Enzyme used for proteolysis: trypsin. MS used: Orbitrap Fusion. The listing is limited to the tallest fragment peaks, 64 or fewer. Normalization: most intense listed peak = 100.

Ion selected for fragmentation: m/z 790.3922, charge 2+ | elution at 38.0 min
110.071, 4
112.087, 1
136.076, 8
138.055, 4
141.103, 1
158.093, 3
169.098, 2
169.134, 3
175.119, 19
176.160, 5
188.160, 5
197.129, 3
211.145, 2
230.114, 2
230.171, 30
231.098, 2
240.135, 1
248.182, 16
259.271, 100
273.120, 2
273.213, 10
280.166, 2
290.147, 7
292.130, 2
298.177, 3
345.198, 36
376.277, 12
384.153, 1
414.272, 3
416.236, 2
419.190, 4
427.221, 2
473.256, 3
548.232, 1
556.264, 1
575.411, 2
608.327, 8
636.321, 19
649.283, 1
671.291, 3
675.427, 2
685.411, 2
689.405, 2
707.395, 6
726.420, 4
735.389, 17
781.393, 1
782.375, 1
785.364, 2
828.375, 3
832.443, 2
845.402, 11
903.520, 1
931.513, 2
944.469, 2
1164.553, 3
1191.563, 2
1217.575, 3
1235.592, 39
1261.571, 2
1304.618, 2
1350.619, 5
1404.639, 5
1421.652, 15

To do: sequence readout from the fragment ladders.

The precursor's neutral mass is 1578.770 Da, given m/z 790.3922 and charge 2+.

Start at 19.018 (water plus a proton) and follow the y series from the C-terminus:
y1 175.119: +156.101 = R
y2 290.147: +115.028 = D
y3 419.190: +129.043 = E
y4 548.232: +129.042 = E
y5 649.283: +101.051 = T
y7 845.402: +196.119 = possibly P + V (order not shown)
y8 944.469: +99.067 = V
y10 1164.553: +220.084 = possibly G + Y (order not shown)
y11 1235.592: +71.039 = A
MH+ minus the last y ion: 344.19 = a mass that would fit D, after taking off the terminal +229.16

b ions read from the N-terminal end; the starting point is a proton (1.007):
b1 345.198: +344.191 = a mass that would fit D, after taking off the terminal +229.16
b2 416.236: +71.038 = A
b3 473.256: +57.020 = G
b4 636.321: +163.065 = Y
b5 735.389: +99.068 = V
b6 832.443: +97.054 = P
b7 931.513: +99.070 = V

From these steps alone: (344.191 Da)AGYVPVTEEDR.

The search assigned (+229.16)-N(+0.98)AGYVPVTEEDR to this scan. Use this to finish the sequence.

344.191 = (+229.16)-N(+0.98) (calculated 344.190)
Calculated mass 1578.773 Da; observed 1578.770 Da.

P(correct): 0.99
Ions assigned: 175.119 -> y1; 290.147 -> y2; 419.190 -> y3; 548.232 -> y4; 649.283 -> y5; 845.402 -> y7; 944.469 -> y8; 1164.553 -> y10; 1235.592 -> y11; 345.198 -> b1; 416.236 -> b2; 473.256 -> b3; 636.321 -> b4; 735.389 -> b5; 832.443 -> b6; 931.513 -> b7; 158.093 -> y1-NH3; 273.120 -> y2-NH3; 828.375 -> y7-NH3; 1217.575 -> y11-H2O; 608.327 -> a4; 707.395 -> a5; 903.520 -> a7; 781.393 -> precursor-H2O^2; 169.134 -> VP-CO internal; 197.129 -> VP internal; 231.098 -> TE internal; 280.166 -> PVT-H2O internal; 292.130 -> AGY internal; 298.177 -> PVT internal; 427.221 -> PVTE internal; 556.264 -> PVTEE internal; 671.291 -> PVTEED internal; 112.087 -> imm. R-NH3; 136.076 -> imm. Y; 230.171 -> whole tag